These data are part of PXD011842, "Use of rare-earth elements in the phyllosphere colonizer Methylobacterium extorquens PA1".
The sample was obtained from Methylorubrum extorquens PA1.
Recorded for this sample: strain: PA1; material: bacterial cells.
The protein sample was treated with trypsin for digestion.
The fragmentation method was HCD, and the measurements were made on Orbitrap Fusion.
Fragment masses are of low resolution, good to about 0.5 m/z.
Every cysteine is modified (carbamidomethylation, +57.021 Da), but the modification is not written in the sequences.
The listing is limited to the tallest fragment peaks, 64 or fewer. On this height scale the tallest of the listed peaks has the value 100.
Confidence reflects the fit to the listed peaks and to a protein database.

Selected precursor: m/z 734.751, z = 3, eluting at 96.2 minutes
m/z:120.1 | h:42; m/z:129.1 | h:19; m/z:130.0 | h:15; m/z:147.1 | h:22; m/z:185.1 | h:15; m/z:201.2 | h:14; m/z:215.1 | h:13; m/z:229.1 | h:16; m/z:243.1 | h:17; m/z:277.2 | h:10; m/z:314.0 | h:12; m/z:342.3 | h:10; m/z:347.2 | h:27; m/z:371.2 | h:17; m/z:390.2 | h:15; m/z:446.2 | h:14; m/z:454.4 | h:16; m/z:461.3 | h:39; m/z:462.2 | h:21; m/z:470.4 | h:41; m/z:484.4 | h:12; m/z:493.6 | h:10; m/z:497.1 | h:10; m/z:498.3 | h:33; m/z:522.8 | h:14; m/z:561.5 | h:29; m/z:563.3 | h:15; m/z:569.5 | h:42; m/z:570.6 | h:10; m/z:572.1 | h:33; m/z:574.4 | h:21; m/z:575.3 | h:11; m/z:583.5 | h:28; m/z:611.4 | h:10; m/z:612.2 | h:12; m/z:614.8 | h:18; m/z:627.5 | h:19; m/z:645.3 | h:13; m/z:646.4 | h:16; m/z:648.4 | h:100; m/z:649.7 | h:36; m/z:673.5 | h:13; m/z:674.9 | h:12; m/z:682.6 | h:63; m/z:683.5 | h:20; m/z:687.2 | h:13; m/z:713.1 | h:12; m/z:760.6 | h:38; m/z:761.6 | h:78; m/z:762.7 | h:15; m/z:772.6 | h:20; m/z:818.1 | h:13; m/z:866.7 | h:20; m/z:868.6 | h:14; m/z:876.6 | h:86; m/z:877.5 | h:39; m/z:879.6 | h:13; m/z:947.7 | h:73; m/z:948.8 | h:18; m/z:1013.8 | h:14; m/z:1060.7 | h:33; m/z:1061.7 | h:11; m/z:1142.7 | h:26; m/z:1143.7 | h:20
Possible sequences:
1) VKLEVLPSFELADLSDVSIK (prob. 0.99)
Modifications: none | Molecular formula: C101H168N22O32 | Calculated monoisotopic mass: 2201.2195 Da | Cleavages seen: 13 of 19 | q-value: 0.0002 | Protein's organism: Methylorubrum extorquens | Observed mass: 2201.231 Da | Order taken from the database: V1-E4, P7-S8, D16-V17, S18-I19
Ion assignments:
147.1,y(1)+
347.2,y(3)+
561.5,y(5)+
648.4,y(6)+
761.6,y(7)+
876.6,y(8)+
947.7,y(9)+
1060.7,y(10)+
470.4,b(4)+
569.5,b(5)+
682.6,b(6)+
866.7,b(8)+
1013.8,b(9)+
1142.7,b(10)+
572.1,b(10)++
120.1,immonium F
570.6,b(5)+ isotope
683.5,b(6)+ isotope
762.7,y(7)+ isotope
877.5,y(8)+ isotope
948.8,y(9)+ isotope
1061.7,y(10)+ isotope
1143.7,b(10)+ isotope